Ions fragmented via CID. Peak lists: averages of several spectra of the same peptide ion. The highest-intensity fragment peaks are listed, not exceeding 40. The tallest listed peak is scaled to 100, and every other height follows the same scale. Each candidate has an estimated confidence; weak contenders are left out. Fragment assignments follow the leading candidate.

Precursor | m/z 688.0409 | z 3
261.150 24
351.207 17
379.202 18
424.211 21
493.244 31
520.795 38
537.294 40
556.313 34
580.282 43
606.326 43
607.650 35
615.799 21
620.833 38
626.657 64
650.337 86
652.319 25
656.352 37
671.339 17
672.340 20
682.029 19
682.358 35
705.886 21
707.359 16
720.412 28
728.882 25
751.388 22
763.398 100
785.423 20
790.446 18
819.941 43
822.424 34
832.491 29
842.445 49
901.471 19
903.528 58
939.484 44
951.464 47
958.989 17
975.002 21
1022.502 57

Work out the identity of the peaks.
261.150 -> y2, 424.211 -> y3, 537.294 -> y4, 652.319 -> y5, 751.388 -> y6, 822.424 -> y7, 951.464 -> y8, 1022.502 -> y9, 580.282 -> y10(2+), 615.799 -> y11(2+), 672.340 -> y12(2+), 728.882 -> y13(2+), 785.423 -> y14(2+), 842.445 -> y15(2+), 607.650 -> y16(3+), 939.484 -> y17(2+), 626.657 -> y17(3+), 975.002 -> y18(2+), 650.337 -> y18(3+), 379.202 -> b4, 493.244 -> b5, 606.326 -> b6, 832.491 -> b8, 903.528 -> b9, 520.795 -> b10(2+), 556.313 -> b11(2+), 620.833 -> b12(2+), 656.352 -> b13(2+), 705.886 -> b14(2+), 763.398 -> b15(2+), 819.941 -> b16(2+), 901.471 -> b17(2+), 351.207 -> a4, 682.029 -> prec-18(3+), 682.358 -> prec-17(3+)

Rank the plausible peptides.
IAGHNILLAHAEAVDLYNK (99%)